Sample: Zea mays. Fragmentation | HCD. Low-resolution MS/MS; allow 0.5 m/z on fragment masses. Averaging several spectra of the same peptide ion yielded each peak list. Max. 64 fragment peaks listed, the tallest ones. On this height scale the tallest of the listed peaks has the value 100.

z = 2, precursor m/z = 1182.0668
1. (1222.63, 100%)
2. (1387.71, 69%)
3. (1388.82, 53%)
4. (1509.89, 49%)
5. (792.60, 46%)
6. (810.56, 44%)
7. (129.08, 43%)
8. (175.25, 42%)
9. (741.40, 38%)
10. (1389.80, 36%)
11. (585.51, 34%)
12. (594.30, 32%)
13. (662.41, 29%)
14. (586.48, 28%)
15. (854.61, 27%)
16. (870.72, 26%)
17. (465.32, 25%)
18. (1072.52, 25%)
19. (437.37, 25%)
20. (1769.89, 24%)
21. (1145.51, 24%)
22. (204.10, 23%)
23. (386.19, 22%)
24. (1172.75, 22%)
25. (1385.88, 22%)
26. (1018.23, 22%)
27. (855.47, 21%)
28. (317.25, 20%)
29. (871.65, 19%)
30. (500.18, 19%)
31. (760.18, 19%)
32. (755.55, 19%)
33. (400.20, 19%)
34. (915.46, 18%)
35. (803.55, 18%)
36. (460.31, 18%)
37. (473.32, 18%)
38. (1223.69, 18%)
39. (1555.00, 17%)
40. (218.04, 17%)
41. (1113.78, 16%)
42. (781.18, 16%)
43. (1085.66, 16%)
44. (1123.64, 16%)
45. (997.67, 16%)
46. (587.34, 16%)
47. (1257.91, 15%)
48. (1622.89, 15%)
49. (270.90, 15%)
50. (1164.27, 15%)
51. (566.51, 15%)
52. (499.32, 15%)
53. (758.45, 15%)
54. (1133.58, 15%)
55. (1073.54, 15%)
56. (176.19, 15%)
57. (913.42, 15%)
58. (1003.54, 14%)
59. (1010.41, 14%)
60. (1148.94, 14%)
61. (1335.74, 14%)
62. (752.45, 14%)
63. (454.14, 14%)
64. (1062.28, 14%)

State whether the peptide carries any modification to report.
No modification to report.

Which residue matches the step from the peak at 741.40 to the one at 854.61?
It works out to 113.21, which fits leucine or isoleucine (L/I) (residue mass 113.08).

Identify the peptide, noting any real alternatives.
1. AANAHEFISSLPQGYDTTVGER | very high, 99%

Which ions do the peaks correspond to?
m/z 175.25: y1
m/z 437.37: a5
m/z 460.31: y4
m/z 465.32: b5
m/z 594.30: b6
m/z 662.41: y6
m/z 741.40: b7
m/z 755.55: y14 2+
m/z 854.61: b8
m/z 913.42: a9
m/z 997.67: y9
m/z 1123.64: b11-H2O
m/z 1222.63: y11
m/z 1223.69: y11 13C
m/z 1335.74: y12
m/z 1509.89: y14
m/z 1622.89: y15
m/z 1769.89: y16

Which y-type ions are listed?
y1, y4, y6, y9, y11, y12, y14, y15 and y16.